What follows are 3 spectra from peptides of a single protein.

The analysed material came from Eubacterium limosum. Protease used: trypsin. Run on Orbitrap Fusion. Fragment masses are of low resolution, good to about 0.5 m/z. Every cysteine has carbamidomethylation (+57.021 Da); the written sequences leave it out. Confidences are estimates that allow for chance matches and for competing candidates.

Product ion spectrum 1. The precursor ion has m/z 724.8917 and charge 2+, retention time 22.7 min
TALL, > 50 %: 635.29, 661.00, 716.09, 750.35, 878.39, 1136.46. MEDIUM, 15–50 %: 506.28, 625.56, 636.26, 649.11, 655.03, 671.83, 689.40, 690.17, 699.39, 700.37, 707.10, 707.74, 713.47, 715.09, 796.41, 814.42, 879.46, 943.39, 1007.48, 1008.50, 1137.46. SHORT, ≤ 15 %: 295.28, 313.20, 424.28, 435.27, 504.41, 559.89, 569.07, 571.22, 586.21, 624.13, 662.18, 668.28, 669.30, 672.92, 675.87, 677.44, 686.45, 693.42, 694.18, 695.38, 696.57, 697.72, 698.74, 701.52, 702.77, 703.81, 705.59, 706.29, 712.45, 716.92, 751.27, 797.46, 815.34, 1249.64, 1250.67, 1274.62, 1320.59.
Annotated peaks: 435.27 = y3 +FIR, 506.28 = y4 +A, 635.29 = y5 +E, 750.35 = y6 +D, 878.39 = y7 +K, 1007.48 = y8 +E, 504.41 = y8++, 1136.46 = y9 +E, 569.07 = y9++, 1249.64 = y10 +I, 625.56 = y10++, 1320.59 = y11 +A, 661.00 = y11++, 313.20 = b3 +KAI, 571.22 = b5 +EE, 699.39 = b6 +K, 814.42 = b7 +D, 943.39 = b8 +E, 1274.62 = b11 +AFI, 295.28 = b3-H2O, 424.28 = b4-H2O, 796.41 = b7-H2O, 716.09 = parent-H2O++, 636.26 = y5 M+1, 700.37 = b6 M+1, 751.27 = y6 M+1, 815.34 = b7 M+1, 879.46 = y7 M+1, 1008.50 = y8 M+1, 1137.46 = y9 M+1, 1250.67 = y10 M+1
Plausible peptides:
1. KAIEEKDEAFIR | 99%

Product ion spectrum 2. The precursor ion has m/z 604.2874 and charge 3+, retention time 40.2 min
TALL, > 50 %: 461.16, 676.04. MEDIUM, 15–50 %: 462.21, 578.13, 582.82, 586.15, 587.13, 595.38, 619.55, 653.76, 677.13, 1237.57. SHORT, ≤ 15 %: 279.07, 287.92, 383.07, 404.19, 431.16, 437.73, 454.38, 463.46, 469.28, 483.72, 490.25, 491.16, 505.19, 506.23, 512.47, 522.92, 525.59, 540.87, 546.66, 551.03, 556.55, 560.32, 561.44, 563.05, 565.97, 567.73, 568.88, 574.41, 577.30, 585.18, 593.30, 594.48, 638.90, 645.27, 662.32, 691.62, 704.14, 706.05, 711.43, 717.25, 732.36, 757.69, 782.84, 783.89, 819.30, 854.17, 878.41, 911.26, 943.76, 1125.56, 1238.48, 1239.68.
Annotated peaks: 404.19 = y3 +NDR, 461.16 = y4 +G, 574.41 = y5 +L, 287.92 = y5++, 653.76 = y12++, 717.25 = y14++ +GA, 782.84 = y15++ +M, 506.23 = b5, 563.05 = b11++, 1237.57 = b12 +L, 619.55 = b12++, 676.04 = b13++ +L, 819.30 = b16++ or b8-H2O, 462.21 = y4 M+1, 1238.48 = b12 M+1
Plausible peptides:
1. DMMGAIFATDALLGNDR | 99%

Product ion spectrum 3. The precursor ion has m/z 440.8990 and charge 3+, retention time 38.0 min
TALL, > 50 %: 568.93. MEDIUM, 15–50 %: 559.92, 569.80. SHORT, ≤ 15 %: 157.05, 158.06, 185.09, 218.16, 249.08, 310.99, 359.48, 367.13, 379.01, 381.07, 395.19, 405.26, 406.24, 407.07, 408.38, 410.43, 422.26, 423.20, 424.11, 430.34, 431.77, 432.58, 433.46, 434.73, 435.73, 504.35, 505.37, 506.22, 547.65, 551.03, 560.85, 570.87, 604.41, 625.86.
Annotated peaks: 506.22 = y4, 504.35 = y8++, 568.93 = y9++ +E, 185.09 = b2 +AI, 408.38 = b7++, 559.92 = y9-H2O++, 157.05 = a2 or y1-H2O
Plausible peptides:
1. AIEEKDEAFIR | 98%

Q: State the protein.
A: Methylcorrinoid:tetrahydrofolate methyltransferase (mtqA, P0DX08).

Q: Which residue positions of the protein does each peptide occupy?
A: KAIEEKDEAFIR (17-28), AIEEKDEAFIR (18-28), DMMGAIFATDALLGNDR (235-251).

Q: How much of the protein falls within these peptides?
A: They account for 29 of the protein's 271 residues (11%).